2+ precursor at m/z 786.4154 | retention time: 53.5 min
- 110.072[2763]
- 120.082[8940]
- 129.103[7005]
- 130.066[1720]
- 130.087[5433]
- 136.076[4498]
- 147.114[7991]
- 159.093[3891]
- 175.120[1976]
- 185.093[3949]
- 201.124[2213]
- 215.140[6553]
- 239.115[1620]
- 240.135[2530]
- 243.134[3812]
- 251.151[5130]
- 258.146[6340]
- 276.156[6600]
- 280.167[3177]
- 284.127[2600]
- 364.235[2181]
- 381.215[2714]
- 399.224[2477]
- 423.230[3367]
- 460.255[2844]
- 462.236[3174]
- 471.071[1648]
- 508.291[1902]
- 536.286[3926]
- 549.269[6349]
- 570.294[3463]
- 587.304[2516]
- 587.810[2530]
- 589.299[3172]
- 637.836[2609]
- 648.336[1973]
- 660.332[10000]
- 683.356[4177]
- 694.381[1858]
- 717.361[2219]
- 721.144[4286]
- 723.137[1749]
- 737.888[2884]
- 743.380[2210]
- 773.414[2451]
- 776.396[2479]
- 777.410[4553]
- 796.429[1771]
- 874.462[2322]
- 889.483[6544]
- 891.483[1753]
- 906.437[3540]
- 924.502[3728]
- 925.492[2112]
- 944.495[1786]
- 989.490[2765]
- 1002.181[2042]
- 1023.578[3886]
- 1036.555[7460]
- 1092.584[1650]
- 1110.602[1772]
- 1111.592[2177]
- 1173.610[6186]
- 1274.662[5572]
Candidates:
* PSITHFLQVSWEK (99%)
Mods: none
Protein: DNA repair protein XRCC4 (XRCC4, Q13426)
Position in protein: 14-26
Species: Homo sapiens
Order not shown by the fragments: none
Annotation:
ion	m/z
y1 +K	147.11
y2 +E	276.16
y3 +W	462.24
y4 +S	549.27
y5 +V	648.34
y6 +Q	776.40
y7 +L	889.48
y8 +F	1036.56
y9 +H	1173.61
y9(2+)	587.30
y10 +T	1274.66
y10(2+)	637.84
y11(2+) +I	694.38
y12(2+) +S	737.89
b2 +PS	185.09
b4 +IT	399.22
b5 +H	536.29
b6 +F	683.36
b7 +L	796.43
b8 +Q	924.50
b9 +V	1023.58
b10 +S	1110.60
y1-H2O	129.10
y1-NH3	130.09
y2-H2O	258.15
b3-H2O	280.17
b4-H2O	381.22
b10-H2O	1092.58
a5	508.29
p-H2O(2+)	777.41
SI internal	201.12
IT internal	215.14
TH internal	239.12
imm(H)	110.07
imm(F)	120.08
imm(W)	159.09
y9(2+) isotope	587.81

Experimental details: Sample from Homo sapiens. Fragmented using HCD.